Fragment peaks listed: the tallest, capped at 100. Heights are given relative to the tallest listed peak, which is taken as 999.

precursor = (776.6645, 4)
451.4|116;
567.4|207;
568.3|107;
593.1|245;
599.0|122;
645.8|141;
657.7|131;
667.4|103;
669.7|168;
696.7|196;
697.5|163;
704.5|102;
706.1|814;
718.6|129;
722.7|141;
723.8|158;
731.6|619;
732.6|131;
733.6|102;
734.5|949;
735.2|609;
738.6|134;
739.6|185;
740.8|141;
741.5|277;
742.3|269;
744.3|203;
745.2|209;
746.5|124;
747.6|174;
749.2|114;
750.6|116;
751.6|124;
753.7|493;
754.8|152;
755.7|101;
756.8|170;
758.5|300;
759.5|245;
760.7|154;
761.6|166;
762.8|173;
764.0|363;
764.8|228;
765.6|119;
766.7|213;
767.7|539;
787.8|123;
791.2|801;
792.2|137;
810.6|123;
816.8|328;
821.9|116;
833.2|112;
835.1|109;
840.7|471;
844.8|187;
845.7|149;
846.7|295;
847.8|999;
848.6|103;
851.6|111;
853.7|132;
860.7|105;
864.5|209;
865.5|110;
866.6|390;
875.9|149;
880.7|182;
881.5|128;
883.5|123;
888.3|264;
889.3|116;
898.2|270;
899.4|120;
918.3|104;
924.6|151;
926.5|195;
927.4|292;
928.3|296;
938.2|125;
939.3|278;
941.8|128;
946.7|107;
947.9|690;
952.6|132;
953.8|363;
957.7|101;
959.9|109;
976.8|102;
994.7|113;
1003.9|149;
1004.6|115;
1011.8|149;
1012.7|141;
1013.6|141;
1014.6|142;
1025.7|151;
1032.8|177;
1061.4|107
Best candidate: LPDIQPSISEDNTLLPDIEDIKKPADVK (prob. 99%)
Modifications: none
Molecular formula: C137H227N33O48
Mass error: -1.5 ppm
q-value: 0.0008
Neutral mass: 3102.629 Da
Residues the ladder does not order: L1-Q5, P6-I8, S9-N12, L15-E19, D20-D26, V27-K28
Explained peaks:
1013.6	y9
791.2	y14++
847.8	y15++
898.2	y16++
567.4	b5
864.5	b8
953.8	b26+++
734.5	y13++ or b7-NH3
865.5	b8 isotope

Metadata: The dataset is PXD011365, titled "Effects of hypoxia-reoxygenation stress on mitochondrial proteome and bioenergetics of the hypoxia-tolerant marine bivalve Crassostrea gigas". The sample derives from Magallana gigas. Recorded for this sample: material: gill mitochondria; extract: phosphoprotein-enriched mitochondrial proteins. Protease used: trypsin. Fragments were measured at unit resolution, so match them within 0.5 m/z.